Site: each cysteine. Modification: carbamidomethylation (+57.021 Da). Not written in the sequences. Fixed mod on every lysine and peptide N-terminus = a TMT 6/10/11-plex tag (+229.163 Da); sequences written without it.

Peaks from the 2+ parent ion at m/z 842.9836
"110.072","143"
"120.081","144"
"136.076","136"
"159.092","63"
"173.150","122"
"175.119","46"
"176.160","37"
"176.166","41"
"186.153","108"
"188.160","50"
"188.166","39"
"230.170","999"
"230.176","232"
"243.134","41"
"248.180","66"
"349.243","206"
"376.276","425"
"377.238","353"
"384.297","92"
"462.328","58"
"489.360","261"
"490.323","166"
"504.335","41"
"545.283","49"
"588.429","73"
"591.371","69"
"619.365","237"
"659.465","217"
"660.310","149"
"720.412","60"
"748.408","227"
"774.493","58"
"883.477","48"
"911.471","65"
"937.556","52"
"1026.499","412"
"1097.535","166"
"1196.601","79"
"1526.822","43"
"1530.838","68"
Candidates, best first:
* FLEEYDAVLK (99%)
PTMs: only the fixed ones | Molecular formula: C74[13C]8H127N13[15N]2O22 | Matched intensity: 77% | Cleavages seen: 9 of 9 | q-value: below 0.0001 | From protein: Zinc transporter ZIP10 (SLC39A10, Q9ULF5) | Protein positions: 488-497 | Organism: Homo sapiens
Assignments:
"110.072","143" unknown
"120.081","144" immonium F
"136.076","136" immonium Y
"159.092","63" unknown
"173.150","122" unknown
"175.119","46" unknown
"176.160","37" unknown
"176.166","41" unknown
"186.153","108" unknown
"188.160","50" unknown
"188.166","39" unknown
"230.170","999" whole tag
"230.176","232" unknown
"243.134","41" internal LE
"248.180","66" unknown
"349.243","206" a1
"376.276","425" y1
"377.238","353" b1
"384.297","92" unknown
"462.328","58" a2
"489.360","261" y2
"490.323","166" b2
"504.335","41" unknown
"545.283","49" unknown
"588.429","73" y3
"591.371","69" a3
"619.365","237" b3
"659.465","217" y4
"660.310","149" unknown
"720.412","60" a4
"748.408","227" b4
"774.493","58" y5
"883.477","48" a5
"911.471","65" b5
"937.556","52" y6
"1026.499","412" b6
"1097.535","166" b7
"1196.601","79" b8
"1526.822","43" unknown
"1530.838","68" unknown

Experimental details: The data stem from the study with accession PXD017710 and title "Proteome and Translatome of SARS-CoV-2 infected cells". This one is from Homo sapiens. Sample details: run type: fraction series; material: cells; fraction: 4. The protein sample was treated with trypsin for digestion. Note that the data were acquired on Q Exactive HF with HCD fragmentation.